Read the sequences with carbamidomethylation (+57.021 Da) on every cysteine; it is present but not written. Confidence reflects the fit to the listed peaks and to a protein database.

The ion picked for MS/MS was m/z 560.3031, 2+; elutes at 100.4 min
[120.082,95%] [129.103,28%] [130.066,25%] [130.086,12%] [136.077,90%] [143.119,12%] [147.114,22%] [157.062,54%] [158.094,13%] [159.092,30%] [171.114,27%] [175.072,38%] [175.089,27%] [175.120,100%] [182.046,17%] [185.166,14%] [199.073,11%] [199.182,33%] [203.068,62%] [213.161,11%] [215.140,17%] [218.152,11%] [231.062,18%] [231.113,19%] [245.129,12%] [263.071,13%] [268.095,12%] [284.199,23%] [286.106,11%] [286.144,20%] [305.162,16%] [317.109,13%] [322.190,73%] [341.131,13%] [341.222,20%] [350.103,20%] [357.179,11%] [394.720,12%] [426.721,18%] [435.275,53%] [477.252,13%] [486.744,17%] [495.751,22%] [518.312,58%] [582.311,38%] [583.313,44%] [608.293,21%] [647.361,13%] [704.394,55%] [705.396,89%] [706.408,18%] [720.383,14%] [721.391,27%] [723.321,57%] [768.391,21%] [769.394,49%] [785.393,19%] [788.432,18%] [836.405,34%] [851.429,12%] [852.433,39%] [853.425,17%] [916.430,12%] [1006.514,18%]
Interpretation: LGLIDMMQAK, probability 90%
Chemical formula: C48H86N12O14S2 | Calculated monoisotopic mass: 1118.5828 Da | Mass error: +7.9 ppm | Protein: SURF1-like protein (693110, Q2F5K9) | Residues: 79-88 | Measured neutral mass: 1118.592 Da | Residues whose order the peaks leave open: M7-Q8
Interpreted peaks: y1 +K at 147.114, y2 +A at 218.152, y4 +MQ at 477.252, y5 +M at 608.293, y6 +D at 723.321, y7 +I at 836.405, y9 +GL at 1006.514, b2 +LG at 171.114, b3 +L at 284.199, y1-H2O at 129.103, y1-NH3 at 130.086, a2 at 143.119
Apparently also in the isolation window: SDM(+15.99)WM(+15.99)IFR (2+), giving y1 at 175.120, b2 at 203.068, y2 at 322.190, b3 at 350.103, y3 at 435.275, y4 at 582.311, y5 at 768.391

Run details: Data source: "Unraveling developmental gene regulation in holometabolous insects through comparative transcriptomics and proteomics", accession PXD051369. The sample originates from Bombyx mori. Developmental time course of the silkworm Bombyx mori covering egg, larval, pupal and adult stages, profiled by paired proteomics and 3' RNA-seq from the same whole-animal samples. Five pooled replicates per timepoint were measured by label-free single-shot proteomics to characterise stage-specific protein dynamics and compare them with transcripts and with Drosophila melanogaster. Experimental condition: material: whole animal; time: egg, freshly laid (white); stage: egg. Digested with trypsin. Note that the data were acquired on Orbitrap Exploris 480 with HCD fragmentation.